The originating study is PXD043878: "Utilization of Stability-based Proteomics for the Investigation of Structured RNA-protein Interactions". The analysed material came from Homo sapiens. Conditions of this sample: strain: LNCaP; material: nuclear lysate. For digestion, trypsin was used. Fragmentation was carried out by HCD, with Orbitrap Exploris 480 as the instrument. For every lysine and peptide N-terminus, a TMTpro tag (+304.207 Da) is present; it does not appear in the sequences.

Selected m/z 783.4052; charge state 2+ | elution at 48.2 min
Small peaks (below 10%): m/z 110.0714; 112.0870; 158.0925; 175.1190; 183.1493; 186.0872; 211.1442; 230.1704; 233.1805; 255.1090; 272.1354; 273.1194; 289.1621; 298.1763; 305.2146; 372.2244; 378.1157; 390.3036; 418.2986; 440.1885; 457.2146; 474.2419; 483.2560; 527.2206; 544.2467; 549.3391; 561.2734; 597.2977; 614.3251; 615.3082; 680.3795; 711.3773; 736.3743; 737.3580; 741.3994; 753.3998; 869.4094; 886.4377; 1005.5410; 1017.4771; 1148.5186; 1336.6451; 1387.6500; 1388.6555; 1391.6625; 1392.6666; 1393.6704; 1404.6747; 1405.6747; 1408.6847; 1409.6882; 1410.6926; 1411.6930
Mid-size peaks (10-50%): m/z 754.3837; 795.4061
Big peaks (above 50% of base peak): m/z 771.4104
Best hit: LMMDPLSGQNR
Confidence in the match: 99%
Modifications: only the fixed ones
Chemical formula: C59[13C]7H113N17[15N]2O20S2
Monoisotopic mass: 1564.8026 Da
Intensity explained: 75%
Cleavages seen: 8 of 10
Source protein: Heterogeneous nuclear ribonucleoprotein R (HNRNPR, O43390)
Position in protein: 196-206
Taxon: Homo sapiens
Neutral mass: 1564.796 Da
Stretches of unproven order: P5-L6, G8-Q9
Annotated peaks:
ion	m/z
immonium R-NH3	112.0870
y1-NH3+	158.0925
y1+	175.1190
internal PL-CO	183.1493
internal GQ	186.0872
internal PL	211.1442
internal SGQ-H2O	255.1090
y2-NH3+	272.1354
internal SGQ	273.1194
y2+	289.1621
internal PLS	298.1763
whole tag	305.2146
internal MMD	378.1157
a1+	390.3036
b1+	418.2986
y4-NH3+	457.2146
y4+	474.2419
internal PLSGQ	483.2560
y5-NH3+	544.2467
b2+	549.3391
y5+	561.2734
internal PLSGQN	597.2977
b3+	680.3795
y7-H2O+	753.3998
y7-NH3+	754.3837
y7+	771.4104
b4+	795.4061
y8-NH3+	869.4094
y8+	886.4377
b6+	1005.5410
y9+	1017.4771
y10+	1148.5186